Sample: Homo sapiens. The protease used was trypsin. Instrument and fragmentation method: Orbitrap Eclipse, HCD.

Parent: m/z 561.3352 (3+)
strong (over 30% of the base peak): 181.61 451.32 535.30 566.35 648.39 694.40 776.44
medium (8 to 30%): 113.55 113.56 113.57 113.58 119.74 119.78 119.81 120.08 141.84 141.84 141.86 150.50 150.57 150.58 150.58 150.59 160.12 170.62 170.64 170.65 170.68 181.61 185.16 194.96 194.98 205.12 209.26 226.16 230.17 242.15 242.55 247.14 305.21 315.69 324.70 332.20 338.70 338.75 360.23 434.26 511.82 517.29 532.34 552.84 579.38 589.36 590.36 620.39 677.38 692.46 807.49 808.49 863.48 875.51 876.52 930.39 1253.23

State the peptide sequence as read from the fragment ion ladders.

Taking the precursor at m/z 561.3352 with its charge of 3+, we get a neutral mass of 1680.984 Da.

From a start of water plus a proton (19.018), the y ions read from the C-terminal end:
y1 451.32: +432.30 = K(+304.21)
y2 566.35: +115.03 = D
y3 694.40: +128.05 = Q
y4 807.49: +113.09 = L/I
Last y ion to whole peptide (MH+): 874.50 = a gap, left open

b ladder (N-terminus first), start = proton (1.007):
b1 434.26: +433.25 = E with the terminal +304.21
b2 535.30: +101.04 = T
b3 648.39: +113.09 = L/I
b4 776.44: +128.05 = Q
b5 875.51: +99.07 = V

Peptide matched to the spectrum: (+304.21)-ETIQVLQDK(+304.21), computed mass 1680.991 Da. These steps cannot tell L from I.

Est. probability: 99%
Marked peaks:
ion	m/z
y1²⁺	226.16
internal IQ	242.15
tag ion	305.21
y3-H2O²⁺	338.70
b1	434.26
y1	451.32
b2-H2O	517.29
b2	535.30
y2	566.35
a3	620.39
b3	648.39
y3-NH3	677.38
y3	694.40
b4	776.44
y4	807.49
b5	875.51